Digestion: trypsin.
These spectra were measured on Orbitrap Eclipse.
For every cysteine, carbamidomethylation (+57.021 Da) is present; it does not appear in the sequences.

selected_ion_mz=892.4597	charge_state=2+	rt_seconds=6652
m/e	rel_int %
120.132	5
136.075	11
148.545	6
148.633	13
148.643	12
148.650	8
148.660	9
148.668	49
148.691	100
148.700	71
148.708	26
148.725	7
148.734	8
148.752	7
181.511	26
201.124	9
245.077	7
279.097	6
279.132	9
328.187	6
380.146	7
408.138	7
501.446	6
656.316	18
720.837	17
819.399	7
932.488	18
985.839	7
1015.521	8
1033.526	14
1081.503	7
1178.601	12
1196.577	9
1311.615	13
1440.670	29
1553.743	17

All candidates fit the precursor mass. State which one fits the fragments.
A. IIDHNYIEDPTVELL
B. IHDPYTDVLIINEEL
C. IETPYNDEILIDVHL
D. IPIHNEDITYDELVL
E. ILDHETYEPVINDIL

Choice D, IPIHNEDITYDELVL. Totals of matched b and y ions: 2 for A, 0 for B, 0 for C, 9 for D and 0 for E.

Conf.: high, 99%
Fragment annotation:
136.08  immonium Y
380.15  TYD internal
408.14  YDE internal
656.32  b11++
720.84  b12++
819.40  b7
932.49  b8
1015.52  b9-H2O
1033.53  b9
1178.60  b10-H2O
1196.58  b10
1311.62  b11
1440.67  b12
1553.74  b13